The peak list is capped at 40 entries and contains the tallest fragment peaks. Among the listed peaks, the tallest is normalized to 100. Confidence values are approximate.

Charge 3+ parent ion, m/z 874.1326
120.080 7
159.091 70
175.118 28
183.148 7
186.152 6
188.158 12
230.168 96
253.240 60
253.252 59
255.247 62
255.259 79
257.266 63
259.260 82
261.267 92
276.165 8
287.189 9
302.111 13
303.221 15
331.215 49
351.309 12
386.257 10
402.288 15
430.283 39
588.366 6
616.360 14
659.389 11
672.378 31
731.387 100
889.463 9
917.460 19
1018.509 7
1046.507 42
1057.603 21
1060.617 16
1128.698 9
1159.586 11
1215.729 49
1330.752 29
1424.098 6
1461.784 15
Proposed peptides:
#1 [+229.1629]-TVWDWELMN[+0.9840]SVK[+229.1629]PIWTR, 99%
Molecular formula: C117[13C]8H188N26[15N]2O31S
Monoisotopic mass: 2619.3925 Da
Mass error: -6.3 ppm
Bonds covered: 13 of 16
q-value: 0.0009
Measured neutral mass: 2619.376 Da
Fragment annotation: 175.12 is y1, 276.17 is y2, 672.38 is y5, 1128.70 is y7, 1215.73 is y8, 1330.75 is y9, 1461.78 is y10, 331.22 is b1, 430.28 is b2, 616.36 is b3, 731.39 is b4, 917.46 is b5, 1046.51 is b6, 1159.59 is b7, 303.22 is a1, 402.29 is a2, 588.37 is a3, 889.46 is a5, 1018.51 is a6, 302.11 is internal WD, 659.39 is internal N[+0.9840]SVK[+229.1629], 159.09 is imm W, 230.17 is cleaved tag

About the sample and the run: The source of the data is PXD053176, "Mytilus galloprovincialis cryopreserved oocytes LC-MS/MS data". This sample is of Mytilus galloprovincialis origin. Conditions of this sample: material: oocytes; multiplexed conditions: seawater control, DMSO 1.5 M, ethylene glycol 1.5 M, each cryoprotectant with flash freezing or monitored slow freezing; fraction: 7. The digestion used trypsin. The data come from LTQ Orbitrap Elite.